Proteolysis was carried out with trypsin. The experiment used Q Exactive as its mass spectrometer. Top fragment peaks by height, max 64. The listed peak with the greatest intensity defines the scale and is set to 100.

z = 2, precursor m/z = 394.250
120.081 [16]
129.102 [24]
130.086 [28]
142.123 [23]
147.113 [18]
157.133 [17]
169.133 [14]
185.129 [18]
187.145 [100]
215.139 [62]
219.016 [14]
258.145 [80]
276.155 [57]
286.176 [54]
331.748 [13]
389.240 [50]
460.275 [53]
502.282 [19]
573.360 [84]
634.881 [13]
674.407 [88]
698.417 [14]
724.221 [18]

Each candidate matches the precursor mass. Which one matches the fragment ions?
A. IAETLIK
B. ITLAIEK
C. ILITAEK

Choose B, ITLAIEK.

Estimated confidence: 99%
Annotation: 187.15 is a2 | 674.41 is y6 | 573.36 is y5 | 258.15 is y2-H2O | 215.14 is b2 | 276.16 is y2 | 286.18 is int TLA | 460.28 is y4 | 389.24 is y3 | 130.09 is y1-NH3 | 129.10 is y1-H2O | 185.13 is int LA | 147.11 is y1 | 157.13 is int LA-CO